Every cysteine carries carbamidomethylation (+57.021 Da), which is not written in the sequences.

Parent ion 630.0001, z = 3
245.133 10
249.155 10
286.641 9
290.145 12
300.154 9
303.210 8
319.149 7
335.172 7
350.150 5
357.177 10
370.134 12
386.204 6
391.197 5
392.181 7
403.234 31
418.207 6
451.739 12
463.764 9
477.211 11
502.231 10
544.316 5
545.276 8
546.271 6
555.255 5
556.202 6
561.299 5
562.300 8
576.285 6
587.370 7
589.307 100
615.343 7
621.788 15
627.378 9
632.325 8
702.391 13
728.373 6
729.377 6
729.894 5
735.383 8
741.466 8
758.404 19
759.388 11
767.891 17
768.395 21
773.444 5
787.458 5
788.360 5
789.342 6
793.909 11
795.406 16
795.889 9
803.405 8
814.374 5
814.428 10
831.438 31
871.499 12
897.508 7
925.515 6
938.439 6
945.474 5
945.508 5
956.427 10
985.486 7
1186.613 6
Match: IAVAPYGGTLNELWLDR (good, 90%)
Molecular formula: C87H134N22O25 | Error: -5.6 ppm | Share of listed intensity explained: 36% | Protein: Vacuolar aminopeptidase 1 (APE1, P14904) | Protein's organism: Saccharomyces cerevisiae | Order not shown by the fragments: I1-Y6, G7-L10, D16-R17
Marked peaks: y4 (589.307); y6 (831.438); y3 (403.234); y5 (702.391); y2 (290.145); y14-H2O^2 (793.909); internal LNE (357.177); y4-NH3^2 (286.641); b6 (615.343); b10-H2O (925.515); b12 (1186.613); y3-NH3 (386.204); y7 (945.474)

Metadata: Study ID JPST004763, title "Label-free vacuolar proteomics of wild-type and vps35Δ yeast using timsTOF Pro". The sample material stems from Saccharomyces cerevisiae. Recorded for this sample: strain: BY4741; material: isolated vacuoles; genotype: vps35 deletion; time: stationary phase. Enzyme: trypsin. Acquisition instrument: timsTOF Pro.